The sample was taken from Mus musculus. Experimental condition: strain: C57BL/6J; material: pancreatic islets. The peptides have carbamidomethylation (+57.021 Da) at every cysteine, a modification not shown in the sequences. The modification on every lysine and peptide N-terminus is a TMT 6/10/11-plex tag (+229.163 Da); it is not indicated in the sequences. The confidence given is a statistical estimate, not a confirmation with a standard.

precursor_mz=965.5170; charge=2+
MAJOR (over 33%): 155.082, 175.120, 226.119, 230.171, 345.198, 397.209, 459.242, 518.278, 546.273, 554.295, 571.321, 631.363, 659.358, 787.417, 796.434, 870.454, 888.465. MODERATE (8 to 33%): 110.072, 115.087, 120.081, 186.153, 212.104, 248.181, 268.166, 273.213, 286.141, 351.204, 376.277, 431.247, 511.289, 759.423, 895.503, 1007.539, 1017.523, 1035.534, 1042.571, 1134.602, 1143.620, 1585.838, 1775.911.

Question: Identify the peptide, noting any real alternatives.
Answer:
1) N(deam)NSLQTFVPQPGLER - secure, 99%

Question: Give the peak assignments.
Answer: 120.081 imm(F) | 155.082 int. PG | 175.120 y1+ | 226.119 int. PQ | 230.171 cleaved tag | 268.166 int. PGL | 345.198 b1+ | 397.209 int. PGLE | 431.247 a2+ | 459.242 b2+ | 518.278 a3+ | 546.273 b3+ | 554.295 y5-NH3+ | 571.321 y5+ | 631.363 a4+ | 659.358 b4+ | 759.423 a5+ | 787.417 b5+ | 796.434 y7+ | 870.454 b6-H2O+ | 888.465 b6+ | 895.503 y8+ | 1007.539 a7+ | 1017.523 b7-H2O+ | 1035.534 b7+ | 1042.571 y9+ | 1134.602 b8+ | 1143.620 y10+ | 1585.838 y14+

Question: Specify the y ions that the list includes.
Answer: y1, y5, y7, y8, y9, y10 and y14.